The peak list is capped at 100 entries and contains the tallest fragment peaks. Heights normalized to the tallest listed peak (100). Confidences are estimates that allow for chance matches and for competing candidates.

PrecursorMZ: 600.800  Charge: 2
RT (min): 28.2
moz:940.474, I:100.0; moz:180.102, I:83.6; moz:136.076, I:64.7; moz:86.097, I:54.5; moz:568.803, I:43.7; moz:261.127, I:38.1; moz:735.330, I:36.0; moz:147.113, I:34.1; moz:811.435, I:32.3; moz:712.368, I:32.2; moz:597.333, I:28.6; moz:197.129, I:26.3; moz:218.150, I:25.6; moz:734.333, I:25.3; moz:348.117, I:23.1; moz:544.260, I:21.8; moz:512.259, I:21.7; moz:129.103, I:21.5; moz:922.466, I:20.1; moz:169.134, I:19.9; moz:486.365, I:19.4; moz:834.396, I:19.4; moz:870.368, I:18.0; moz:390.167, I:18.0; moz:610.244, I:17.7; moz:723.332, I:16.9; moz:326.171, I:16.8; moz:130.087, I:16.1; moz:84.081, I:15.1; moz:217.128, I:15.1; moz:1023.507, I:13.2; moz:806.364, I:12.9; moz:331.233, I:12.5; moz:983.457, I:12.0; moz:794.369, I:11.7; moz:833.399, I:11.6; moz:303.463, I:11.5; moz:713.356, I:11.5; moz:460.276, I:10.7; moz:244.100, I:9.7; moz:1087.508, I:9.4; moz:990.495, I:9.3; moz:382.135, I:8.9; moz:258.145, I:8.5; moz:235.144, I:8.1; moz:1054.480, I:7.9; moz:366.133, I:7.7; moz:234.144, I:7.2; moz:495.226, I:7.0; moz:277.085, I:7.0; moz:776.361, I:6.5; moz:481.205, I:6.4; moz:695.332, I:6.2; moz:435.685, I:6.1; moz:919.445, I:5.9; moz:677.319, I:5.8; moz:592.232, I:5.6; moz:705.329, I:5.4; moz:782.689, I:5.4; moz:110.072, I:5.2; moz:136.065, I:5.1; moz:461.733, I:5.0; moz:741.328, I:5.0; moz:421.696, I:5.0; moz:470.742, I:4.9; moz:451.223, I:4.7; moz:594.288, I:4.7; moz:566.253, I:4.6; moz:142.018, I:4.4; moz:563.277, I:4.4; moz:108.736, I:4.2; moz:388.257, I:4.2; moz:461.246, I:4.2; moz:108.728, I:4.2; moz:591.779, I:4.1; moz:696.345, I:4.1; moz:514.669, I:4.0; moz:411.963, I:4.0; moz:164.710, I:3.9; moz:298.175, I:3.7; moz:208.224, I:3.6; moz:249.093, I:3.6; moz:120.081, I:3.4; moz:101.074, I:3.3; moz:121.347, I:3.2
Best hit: LM(ox)EVDHEIAK, probability 0.99
Modifications: oxidation on M2; Formula: C51H85N13O18S; Calculated monoisotopic mass: 1199.5856 Da; Matched intensity: 56%; Stretches of unproven order: none
Identified fragments: y1 147.113, y2 218.150, y3 331.233, y4 460.276, y5 597.333, y6 712.368, y7 811.435, y8 940.474, y8^2 470.742, y9 1087.508, y9^2 544.260, b2 261.127, b3 390.167, b6 741.328, b7 870.368, b7^2 435.685, b8 983.457, b9 1054.480, y1-H2O 129.103, y1-NH3 130.087, y6-NH3 695.332, y8-H2O 922.466, y8-H2O^2 461.733, y9-CH4SO 1023.507, y9-CH4SO^2 512.259, b2-CH4SO 197.129, b3-CH4SO 326.171, b7-CH4SO 806.364, b9-CH4SO 990.495, precursor-CH4SO^2 568.803, internal M(ox)E 277.085, internal DHE 382.135, internal EVDH 481.205, immonium K-NH3 84.081, immonium L/I 86.097, immonium H 110.072

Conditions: Sample species: Drosophila melanogaster. Sample details: material: cultured cells; medium: Schneider's Drosophila medium; time: 48 h. Protease for the digest: trypsin. Fragment spectra were generated by HCD and measured on Q Exactive HF.